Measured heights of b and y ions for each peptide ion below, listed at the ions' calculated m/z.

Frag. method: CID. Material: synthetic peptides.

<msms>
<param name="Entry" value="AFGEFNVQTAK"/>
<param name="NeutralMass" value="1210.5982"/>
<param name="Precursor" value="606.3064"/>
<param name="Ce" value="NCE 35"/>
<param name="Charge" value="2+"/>
<mz_values>218.150 219.113 276.134 319.198 404.222 405.177 447.256 546.325 552.245 570.788 660.367 666.288 765.357 807.436 893.415 936.479 993.500 994.463 1065.500</mz_values>
<intensity_values>4 21 11 23 3 25 37 18 12 26 38 5 14 91 11 12 100 43 6</intensity_values>
<label>"y2" "b2" "b3" "y3" "y7²⁺" "b4" "y4" "y5" "b5" "y10²⁺" "y6" "b6" "b7" "y7" "b8" "y8" "y9" "b9" "b10"</label>
</msms>

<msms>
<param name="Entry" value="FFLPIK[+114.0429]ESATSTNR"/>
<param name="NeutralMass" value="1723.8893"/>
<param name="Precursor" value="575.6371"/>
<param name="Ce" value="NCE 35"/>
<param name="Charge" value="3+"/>
<mz_values>289.162 295.144 390.210 408.228 430.755 477.242 495.276 505.281 538.792 554.273 610.815 618.365 624.835 649.326 659.341 715.884 718.875 736.358 789.418 860.503 865.401</mz_values>
<intensity_values>2 35 6 23 1 11 1 2 3 3 2 5 4 6 100 38 2 3 2 1 1</intensity_values>
<label>"y2" "b2" "y3" "b3" "b6²⁺" "y4" "b7²⁺" "b4" "b8²⁺" "y9²⁺" "y10²⁺" "b5" "b10²⁺" "y6" "y11²⁺" "y12²⁺" "b12²⁺" "y7" "y13²⁺" "b6" "y8"</label>
</msms>

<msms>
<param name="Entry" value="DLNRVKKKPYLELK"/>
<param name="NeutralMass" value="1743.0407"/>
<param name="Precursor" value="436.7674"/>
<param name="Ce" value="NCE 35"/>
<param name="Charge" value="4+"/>
<mz_values>147.113 229.118 242.813 250.135 251.665 260.197 285.512 299.669 328.210 343.161 360.561 363.716 381.723 382.913 389.239 414.915 415.936 427.764 445.771 452.610 467.970 491.811 495.624 499.262 502.324 505.984 509.818 533.319 540.338 543.679 573.866 598.331 621.870 623.400 665.387 678.411 726.426 742.933 762.440 890.535</mz_values>
<intensity_values>7 8 6 2 1 23 4 2 4 2 2 2 14 5 8 24 20 23 4 21 11 8 100 10 12 90 8 27 31 10 11 8 6 4 4 10 4 18 11 1</intensity_values>
<label>"y1" "b2" "b6³⁺" "b4²⁺" "y4²⁺" "y2" "b7³⁺" "b5²⁺" "b8³⁺" "b3" "b9³⁺" "b6²⁺" "y6²⁺" "y9³⁺" "y3" "b10³⁺" "y10³⁺" "b7²⁺" "y7²⁺" "b11³⁺" "y11³⁺" "b8²⁺" "b12³⁺" "b4" "y4" "y12³⁺" "y8²⁺" "b13³⁺" "b9²⁺" "y13³⁺" "y9²⁺" "b5" "b10²⁺" "y10²⁺" "y5" "b11²⁺" "b6" "b12²⁺" "y6" "y7"</label>
</msms>